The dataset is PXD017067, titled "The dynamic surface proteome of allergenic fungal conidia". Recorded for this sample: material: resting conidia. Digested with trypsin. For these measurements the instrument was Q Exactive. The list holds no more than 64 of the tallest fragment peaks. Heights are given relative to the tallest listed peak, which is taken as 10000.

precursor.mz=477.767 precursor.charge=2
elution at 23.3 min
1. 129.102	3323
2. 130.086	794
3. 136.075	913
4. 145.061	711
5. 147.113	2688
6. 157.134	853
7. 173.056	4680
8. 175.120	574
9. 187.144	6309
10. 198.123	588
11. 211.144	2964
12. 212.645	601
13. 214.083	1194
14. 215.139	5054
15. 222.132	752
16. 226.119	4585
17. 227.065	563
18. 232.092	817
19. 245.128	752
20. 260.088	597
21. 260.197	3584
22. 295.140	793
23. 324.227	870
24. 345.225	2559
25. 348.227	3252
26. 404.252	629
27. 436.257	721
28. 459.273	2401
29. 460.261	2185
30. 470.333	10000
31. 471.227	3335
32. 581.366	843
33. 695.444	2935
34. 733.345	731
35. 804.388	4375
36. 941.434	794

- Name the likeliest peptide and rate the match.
  DGSPQPLLK (near certain)

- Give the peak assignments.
  y1-H2O: 129.102
y1-NH3: 130.086
a2: 145.061
y1: 147.113
b2: 173.056
a3: 232.092
b3: 260.088
y2: 260.197
PLL internal: 324.227
y6++: 348.227
PQPL internal: 436.257
y4: 470.333
y5-NH3: 581.366
y6: 695.444

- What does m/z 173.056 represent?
  The signal at m/z 173.056 corresponds to b2, namely the first 2 residues (DG), charge 1+.